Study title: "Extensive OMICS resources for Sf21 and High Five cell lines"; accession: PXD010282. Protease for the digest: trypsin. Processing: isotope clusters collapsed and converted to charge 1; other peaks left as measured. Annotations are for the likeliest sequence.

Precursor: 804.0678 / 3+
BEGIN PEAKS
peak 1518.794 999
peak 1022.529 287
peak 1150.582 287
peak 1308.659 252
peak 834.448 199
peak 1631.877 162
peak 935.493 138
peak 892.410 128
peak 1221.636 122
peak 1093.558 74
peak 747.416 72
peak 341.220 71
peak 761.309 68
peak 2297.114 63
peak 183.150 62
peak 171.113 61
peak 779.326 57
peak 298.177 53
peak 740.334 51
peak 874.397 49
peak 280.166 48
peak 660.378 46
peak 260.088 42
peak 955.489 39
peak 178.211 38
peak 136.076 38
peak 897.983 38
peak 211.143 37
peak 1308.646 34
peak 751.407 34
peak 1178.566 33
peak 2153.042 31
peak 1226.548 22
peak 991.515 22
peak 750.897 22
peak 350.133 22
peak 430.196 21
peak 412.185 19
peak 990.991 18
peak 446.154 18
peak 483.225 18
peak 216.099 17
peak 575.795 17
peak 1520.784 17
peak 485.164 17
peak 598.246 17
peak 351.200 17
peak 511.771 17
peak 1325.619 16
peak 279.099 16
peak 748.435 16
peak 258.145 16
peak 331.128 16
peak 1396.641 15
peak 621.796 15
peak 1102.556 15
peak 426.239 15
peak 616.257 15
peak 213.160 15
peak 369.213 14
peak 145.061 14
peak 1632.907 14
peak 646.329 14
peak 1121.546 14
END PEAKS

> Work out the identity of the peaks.
immonium Y at 136.076 | internal GS at 145.061 | b2 at 171.113 | internal LP-CO at 183.150 | internal LP at 211.143 | internal SAG at 216.099 | b3 at 258.145 | internal SGD at 260.088 | internal DY at 279.099 | internal PLS-H2O at 280.166 | internal PLS at 298.177 | internal SGDA at 331.128 | y3 at 341.220 | internal ADY at 350.133 | internal PLSA at 369.213 | b5-H2O at 412.185 | b5 at 430.196 | b6-H2O at 483.225 | y9++ at 511.771 | y11++ at 575.795 | b7-H2O at 598.246 | b7 at 616.257 | y13-NH3++ at 646.329 | y5 at 660.378 | y6 at 747.416 | y15-H2O++ at 750.897 | b8-H2O at 761.309 | b8 at 779.326 | y7 at 834.448 | b9-H2O at 874.397 | b9 at 892.410 | y17++ at 897.983 | y8 at 935.493 | y18++ at 955.489 | y19++ at 990.991 | y9 at 1022.529 | y10 at 1093.558 | b11 at 1102.556 | y11 at 1150.582 | y12 at 1221.636 | y13 at 1308.659 | y15 at 1518.794 | y16 at 1631.877 | y21 at 2153.042 | y23 at 2297.114

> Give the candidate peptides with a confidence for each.
LGSGDADYLPLSAGASTSSYRPPK
ID confidence: almost certain
Other candidates: -

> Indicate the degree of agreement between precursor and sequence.
Using the theoretical m/z of 804.0677, one obtains an error of +0.1 ppm.

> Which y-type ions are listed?
y3, y5, y6, y7, y8, y9, y10, y11, y12, y13, y15, y16, y17, y18, y19, y21 and y23.

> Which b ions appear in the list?
b2, b3, b5, b7, b8, b9 and b11.

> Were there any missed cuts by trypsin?
It has none.